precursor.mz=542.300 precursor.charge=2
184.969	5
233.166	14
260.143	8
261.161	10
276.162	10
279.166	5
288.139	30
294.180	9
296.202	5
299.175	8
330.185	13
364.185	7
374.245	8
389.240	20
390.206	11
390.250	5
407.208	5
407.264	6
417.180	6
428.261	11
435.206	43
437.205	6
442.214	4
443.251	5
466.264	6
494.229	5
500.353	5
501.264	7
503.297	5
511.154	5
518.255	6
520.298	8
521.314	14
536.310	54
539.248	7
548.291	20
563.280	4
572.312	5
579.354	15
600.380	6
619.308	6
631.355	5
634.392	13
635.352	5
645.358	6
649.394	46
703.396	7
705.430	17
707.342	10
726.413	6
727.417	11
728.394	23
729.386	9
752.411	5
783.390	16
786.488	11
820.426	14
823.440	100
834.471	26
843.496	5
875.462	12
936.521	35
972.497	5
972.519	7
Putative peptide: FLC[Propionamide]IFLEK
Confidence: 98%
PTMs: propionamide on C3 | Chemical formula: C53H82N10O12S | Monoisotopic mass: 1082.5834 Da | Explained intensity: 50% | Order not shown by the fragments: L6-K8
Peak assignments: a2 = 233.17 | y4-NH3^2+ = 260.14 | b2 = 261.16 | LC[Propionamide] internal = 288.14 | IFL internal = 374.25 | y3 = 389.24 | FLE internal = 390.21 | a3 = 407.21 | b3 = 435.21 | a4 = 520.30 | y4 = 536.31 | b4 = 548.29 | y5 = 649.39 | y6 = 823.44 | y7 = 936.52

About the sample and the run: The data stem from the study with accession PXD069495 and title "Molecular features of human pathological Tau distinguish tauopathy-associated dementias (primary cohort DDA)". Species: Homo sapiens. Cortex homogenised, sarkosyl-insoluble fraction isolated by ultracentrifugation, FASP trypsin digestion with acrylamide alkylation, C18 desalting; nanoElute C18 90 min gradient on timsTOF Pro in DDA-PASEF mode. Sample details: material: cerebral cortex; clinical group: chronic traumatic encephalopathy; extract: sarkosyl-insoluble fraction. Digest: trypsin. MS/MS acquired on timsTOF Pro.